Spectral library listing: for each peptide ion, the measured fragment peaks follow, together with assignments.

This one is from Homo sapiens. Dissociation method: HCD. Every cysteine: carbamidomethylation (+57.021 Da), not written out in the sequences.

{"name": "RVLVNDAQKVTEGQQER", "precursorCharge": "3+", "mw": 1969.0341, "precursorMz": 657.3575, "peaks": [[129.104, 44], [129.111, 5, "a1"], [133.985, 3], [135.004, 3], [160.245, 3], [171.778, 2], [175.119, 3, "y1"], [185.166, 6], [207.025, 32], [232.064, 8], [240.137, 5], [254.044, 6], [257.064, 18], [257.160, 4], [279.047, 25], [295.013, 5], [296.967, 8], [313.027, 5], [328.200, 3, "int(AQK)"], [339.025, 5], [349.204, 5, "b6 2+"], [349.489, 3], [350.946, 29], [350.975, 31], [358.071, 4], [369.265, 5, "b3"], [391.060, 4], [398.994, 5], [421.991, 7], [423.005, 32], [463.077, 4], [468.334, 7, "b4"], [477.676, 5], [478.184, 5], [486.680, 17], [494.975, 43], [508.696, 18], [548.338, 8], [553.331, 16, "b10-H2O 2+"], [562.340, 42, "b10 2+"], [582.377, 8, "b5"], [612.865, 6, "b11 2+"], [617.309, 32, "y5"], [618.323, 9], [624.722, 5], [637.339, 15, "y11 2+"], [651.681, 21, "precursor-NH3 3+"], [652.017, 28, "precursor-NH3 3+ isotope"], [677.382, 7, "b12 2+"], [697.400, 57, "b6"], [746.346, 19, "y6"], [768.443, 32, "b7"], [847.395, 100, "y7"], [868.506, 8, "a8"], [878.950, 17], [879.471, 7, "b8-NH3"], [896.509, 55, "b8"], [946.470, 67, "y8"], [1024.607, 14, "b9"], [1074.562, 20, "y9"], [1183.637, 5], [1499.286, 5], [1631.877, 6], [2007.927, 6]]}
Estimated confidence: 0.99

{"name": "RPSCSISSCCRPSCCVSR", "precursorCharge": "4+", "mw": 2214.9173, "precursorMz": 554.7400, "peaks": [[101.071, 9], [102.056, 14], [105.067, 10], [110.072, 17], [112.076, 26], [112.088, 10, "imm(R-NH3)"], [115.087, 11], [116.017, 10], [116.071, 8], [120.081, 12], [127.087, 8], [129.066, 9], [129.103, 100], [130.087, 22], [131.082, 15], [133.043, 33, "imm(C(cam))"], [136.076, 11], [139.050, 7], [139.086, 5], [141.102, 16], [143.118, 7], [147.113, 10], [155.082, 6], [155.118, 5], [157.097, 9], [157.109, 7, "y1-H2O"], [158.092, 10, "y1-NH3"], [159.077, 11], [169.097, 11], [173.129, 8], [175.120, 36, "y1"], [178.065, 7], [181.134, 6], [185.093, 5], [226.155, 10], [244.166, 8], [248.070, 6], [254.162, 12, "b2"], [262.151, 7, "y2"], [300.113, 7], [341.192, 8, "b3"], [355.070, 8], [410.214, 11], [473.228, 5, "a4"], [477.170, 5, "int(CCR)"], [501.224, 12, "b4"], [521.249, 5, "y4"], [560.262, 29, "a5"], [570.245, 23, "b5-H2O"], [588.256, 51, "b5"], [591.250, 19, "y9 2+"], [651.231, 5], [670.951, 6], [671.274, 22, "y10 2+"], [671.766, 10], [673.347, 18, "a6"], [701.338, 8, "b6"], [714.784, 22, "y11 2+"], [740.287, 6], [740.787, 7], [749.290, 9, "y12-H2O 2+"], [758.298, 73, "y12 2+"], [865.363, 35, "y7"], [1164.469, 5, "y9-NH3"]]}
Estimated confidence: 0.99